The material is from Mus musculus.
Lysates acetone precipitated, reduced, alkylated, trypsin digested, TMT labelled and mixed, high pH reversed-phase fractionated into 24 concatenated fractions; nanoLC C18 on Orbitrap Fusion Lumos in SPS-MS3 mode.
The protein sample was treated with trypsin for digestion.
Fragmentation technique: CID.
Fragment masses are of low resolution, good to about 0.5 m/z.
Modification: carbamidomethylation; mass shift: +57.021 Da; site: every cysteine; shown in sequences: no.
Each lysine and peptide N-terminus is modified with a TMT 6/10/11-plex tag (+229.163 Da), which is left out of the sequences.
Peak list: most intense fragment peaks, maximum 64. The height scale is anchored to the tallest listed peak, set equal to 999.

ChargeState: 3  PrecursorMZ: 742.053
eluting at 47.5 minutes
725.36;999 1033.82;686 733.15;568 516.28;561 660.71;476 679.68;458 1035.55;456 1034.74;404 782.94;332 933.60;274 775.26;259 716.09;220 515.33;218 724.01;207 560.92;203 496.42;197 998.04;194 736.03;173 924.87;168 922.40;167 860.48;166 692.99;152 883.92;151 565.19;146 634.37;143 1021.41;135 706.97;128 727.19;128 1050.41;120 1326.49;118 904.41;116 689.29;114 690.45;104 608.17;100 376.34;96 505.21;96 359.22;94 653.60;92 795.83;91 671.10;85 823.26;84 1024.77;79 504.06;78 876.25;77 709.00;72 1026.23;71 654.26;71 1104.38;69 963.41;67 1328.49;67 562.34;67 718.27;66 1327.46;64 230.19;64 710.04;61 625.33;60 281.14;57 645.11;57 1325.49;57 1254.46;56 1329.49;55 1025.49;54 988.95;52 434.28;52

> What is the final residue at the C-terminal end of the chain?
Lysine [K].

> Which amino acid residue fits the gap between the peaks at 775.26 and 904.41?
Gap 129.15: glutamate (E), residue mass 129.04.

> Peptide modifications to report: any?
No, nothing to report.

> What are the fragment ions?
376.34: y1 +K, 505.21: y2 +E, 634.37: y3 +E, 496.42: y4^2 +K, 625.33: y6^2 +EE, 660.71: y7^2 +A, 725.36: y8^2 +E, 782.94: y9^2 +D, 883.92: y11^2 +SD, 933.60: y12^2 +V, 359.22: b1 +E, 775.26: b5, 904.41: b6 +E, 1104.38: b8 +AE, 795.83: b10^2 +EK, 860.48: b11^2 +E, 608.17: b9-H2O^2, 560.92: y10^3 or y5^2, 736.03: prec-H2O^3

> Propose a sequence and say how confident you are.
EVSDDEAEEKEEK
Confidence in the match: 99%

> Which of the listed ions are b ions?
b1, b5, b6, b8, b10 and b11.

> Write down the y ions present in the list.
y1, y2, y3, y4, y6, y7, y8, y9, y11 and y12.

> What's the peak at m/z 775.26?
The peak at m/z 775.26 is the ion b5, which here means the first 5 residues (EVSDD), charge 1+.